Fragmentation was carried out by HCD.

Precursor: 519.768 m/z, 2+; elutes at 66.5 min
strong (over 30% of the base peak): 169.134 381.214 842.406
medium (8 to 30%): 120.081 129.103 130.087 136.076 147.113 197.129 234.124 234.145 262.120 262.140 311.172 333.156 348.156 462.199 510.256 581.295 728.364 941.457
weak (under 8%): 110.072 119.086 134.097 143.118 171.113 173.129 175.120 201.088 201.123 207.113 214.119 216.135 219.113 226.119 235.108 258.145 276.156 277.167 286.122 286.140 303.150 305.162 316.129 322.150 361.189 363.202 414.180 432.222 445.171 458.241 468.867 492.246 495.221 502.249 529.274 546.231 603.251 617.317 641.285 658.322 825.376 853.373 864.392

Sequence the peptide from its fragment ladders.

A neutral mass of 1037.521 Da follows from the precursor at m/z 519.768 with charge 2+.

y ions read from the C-terminal end; the starting point is water plus a proton (19.018):
y1 147.113: +128.095 = K
y2 234.145: +87.032 = S
y3 381.214: +147.069 = F
y4 510.256: +129.042 = E
y5 581.295: +71.039 = A
y6 728.364: +147.069 = F
y7 842.406: +114.042 = N
From the final y ion to the whole peptide (MH+): 196.12 = a gap that fits P + V (order open)

b series, reading in from the N-terminus, initial value a proton (1.007):
b2 197.129: +196.122 = a gap that fits P + V (order open)
b3 311.172: +114.043 = N
b4 458.241: +147.069 = F
b5 529.274: +71.033 = A
b6 658.322: +129.048 = E
Gap from the last b ion to MH+ - H2O: 362.20 = a stretch of undetermined residues

Reading, N- to C-terminus: [gap 196.122]NFAEFSK (unresolved stretches are given as masses).

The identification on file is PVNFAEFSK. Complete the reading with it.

196.122 Da is PV, whose residues add up to 196.121.
The whole peptide comes to 1037.518 Da, against 1037.521 measured.

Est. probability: 0.99
Fragment annotation: y1 (147.113), y2 (234.145), y3 (381.214), y4 (510.256), y5 (581.295), y6 (728.364), y7 (842.406), b2 (197.129), b3 (311.172), b4 (458.241), b5 (529.274), b6 (658.322), y1-H2O (129.103), y1-NH3 (130.087), y2-H2O (216.135), y3-H2O (363.202), y4-H2O (492.246), y7-NH3 (825.376), a2 (169.134), internal AE (201.088), internal FS-CO (207.113), internal VN (214.119), internal FA (219.113), internal NF-CO (234.124), internal FS (235.108), internal NF (262.120), internal NFA (333.156), internal FAE (348.156), internal VNF (361.189), internal VNFA (432.222), internal NFAE (462.199), immonium F (120.081)